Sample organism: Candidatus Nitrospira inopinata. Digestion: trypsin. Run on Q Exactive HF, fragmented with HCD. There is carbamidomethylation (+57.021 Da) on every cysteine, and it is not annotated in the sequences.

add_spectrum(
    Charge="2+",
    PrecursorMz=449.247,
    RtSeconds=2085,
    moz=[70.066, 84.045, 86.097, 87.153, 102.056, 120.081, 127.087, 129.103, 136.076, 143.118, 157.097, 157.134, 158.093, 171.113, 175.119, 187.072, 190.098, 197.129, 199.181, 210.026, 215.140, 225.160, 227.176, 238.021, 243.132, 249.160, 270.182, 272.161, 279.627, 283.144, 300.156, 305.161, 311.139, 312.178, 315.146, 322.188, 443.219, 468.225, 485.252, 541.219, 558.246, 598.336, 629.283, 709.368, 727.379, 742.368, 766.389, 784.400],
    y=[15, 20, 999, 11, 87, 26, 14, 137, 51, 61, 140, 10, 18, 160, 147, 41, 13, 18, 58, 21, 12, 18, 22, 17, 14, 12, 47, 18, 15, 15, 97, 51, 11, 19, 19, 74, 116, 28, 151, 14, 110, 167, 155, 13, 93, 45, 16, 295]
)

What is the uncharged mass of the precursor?
Neutral mass = 2 × (m/z − 1.00728) = 896.479 Da.

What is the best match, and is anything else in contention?
LGELYFR
Estimated confidence: very strong, 99%

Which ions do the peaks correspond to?
175.12 = y_1+ | 322.19 = y_2+ | 485.25 = y_3+ | 598.34 = y_4+ | 727.38 = y_5+ | 784.40 = y_6+ | 171.11 = b_2+ | 300.16 = b_3+ | 158.09 = y_1-NH3+ | 305.16 = y_2-NH3+ | 468.23 = y_3-NH3+ | 709.37 = y_5-H2O+ | 766.39 = y_6-H2O+ | 143.12 = a_2+ | 272.16 = a_3+ | 187.07 = int. GE | 215.14 = int. EL-CO | 243.13 = int. EL | 283.14 = int. YF-CO | 311.14 = int. YF | 84.05 = imm. E-H2O | 86.10 = imm. L/I | 102.06 = imm. E | 120.08 = imm. F | 136.08 = imm. Y

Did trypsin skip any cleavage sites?
It has none.

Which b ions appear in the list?
b2 and b3.